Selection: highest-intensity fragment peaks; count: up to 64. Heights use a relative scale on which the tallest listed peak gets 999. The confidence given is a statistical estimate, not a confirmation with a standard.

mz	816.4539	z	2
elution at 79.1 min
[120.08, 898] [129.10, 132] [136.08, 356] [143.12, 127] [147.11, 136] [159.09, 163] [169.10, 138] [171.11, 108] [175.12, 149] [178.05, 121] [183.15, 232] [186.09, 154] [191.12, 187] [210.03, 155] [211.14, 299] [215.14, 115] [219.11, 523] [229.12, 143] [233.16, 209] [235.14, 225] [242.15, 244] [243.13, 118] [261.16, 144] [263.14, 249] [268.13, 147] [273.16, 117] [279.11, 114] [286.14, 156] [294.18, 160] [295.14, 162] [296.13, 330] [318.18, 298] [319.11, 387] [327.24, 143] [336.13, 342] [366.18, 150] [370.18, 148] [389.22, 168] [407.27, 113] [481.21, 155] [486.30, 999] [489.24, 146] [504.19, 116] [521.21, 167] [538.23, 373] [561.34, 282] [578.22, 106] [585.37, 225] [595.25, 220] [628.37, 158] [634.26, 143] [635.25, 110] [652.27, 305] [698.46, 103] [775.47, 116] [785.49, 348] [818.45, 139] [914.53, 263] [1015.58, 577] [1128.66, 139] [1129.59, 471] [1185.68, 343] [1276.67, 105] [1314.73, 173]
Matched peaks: [(120.08, "imm F"), (175.12, "y1"), (191.12, "a2"), (219.11, "b2"), (286.14, "int(VEG)"), (318.18, "b3"), (486.30, "y4"), (585.37, "y5"), (698.46, "y6"), (785.49, "y7"), (914.53, "y8"), (1015.58, "y9"), (1128.66, "y10"), (1185.68, "y11"), (1314.73, "y12")]
Sequences that fit:
  FAVEGLTESLVPTLR, almost certain
PTMs: none
Theoretical neutral mass: 1630.8930 Da
Bond coverage: 11 of 14
Observed mass: 1630.893 Da
Order taken from the database: F1-A2, P12-L14

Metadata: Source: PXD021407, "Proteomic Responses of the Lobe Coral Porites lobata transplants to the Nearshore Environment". The material is from Porites lobata. Proteolysis was carried out with trypsin. Fragmentation: HCD; instrument: Q Exactive.